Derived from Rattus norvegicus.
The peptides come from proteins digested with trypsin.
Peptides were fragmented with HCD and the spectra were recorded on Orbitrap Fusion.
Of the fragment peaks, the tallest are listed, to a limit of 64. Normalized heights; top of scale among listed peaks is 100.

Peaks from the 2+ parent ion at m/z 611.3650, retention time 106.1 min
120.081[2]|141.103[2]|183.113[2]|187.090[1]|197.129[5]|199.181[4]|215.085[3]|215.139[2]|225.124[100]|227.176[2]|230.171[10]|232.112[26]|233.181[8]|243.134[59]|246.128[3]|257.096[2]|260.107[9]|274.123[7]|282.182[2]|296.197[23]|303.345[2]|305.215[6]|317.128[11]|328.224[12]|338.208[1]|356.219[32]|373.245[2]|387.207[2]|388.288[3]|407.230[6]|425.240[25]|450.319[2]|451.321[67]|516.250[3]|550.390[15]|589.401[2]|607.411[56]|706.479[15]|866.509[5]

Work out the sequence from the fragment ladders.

For the precursor at m/z 611.3650 in charge state 2+, the neutral mass is 1220.715 Da.

For the y series, read from the C-terminus and start from water plus a proton (19.018):
y1 451.321: +432.303 = K(+304.21)
y2 550.390: +99.069 = V
y3 607.411: +57.021 = G
y4 706.479: +99.068 = V
y5 866.509: +160.030 = C(+57.02)
Remainder from the last y ion to MH+: 355.21 = a gap (residues unknown)

b ladder from the N-terminus, baseline proton = 1.007:
b2 243.134: +242.127 = possibly E + L/I
b3 356.219: +113.085 = L/I
b4 516.250: +160.031 = C(+57.02)

From these steps alone: <gap 242.127>LC(+57.02)VGVK(+304.21). Any L could be I.

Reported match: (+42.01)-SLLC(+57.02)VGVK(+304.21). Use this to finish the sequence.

242.127 Da is (+42.01)-SL, whose residues add up to 242.127.
Whole peptide: calculated 1220.712 Da, measured 1220.715.

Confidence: 0.99
Assigned peaks:
451.321  y1
550.390  y2
607.411  y3
706.479  y4
866.509  y5
243.134  b2
356.219  b3
516.250  b4
589.401  y3-H2O
225.124  b2-H2O
338.208  b3-H2O
215.139  a2
328.224  a3
199.181  internal LL-CO
227.176  internal LL
232.112  internal C(+57.02)V-CO
246.128  internal LC(+57.02)-CO
260.107  internal C(+57.02)V
274.123  internal LC(+57.02)
317.128  internal C(+57.02)VG
387.207  internal LLC(+57.02)
305.215  tag ion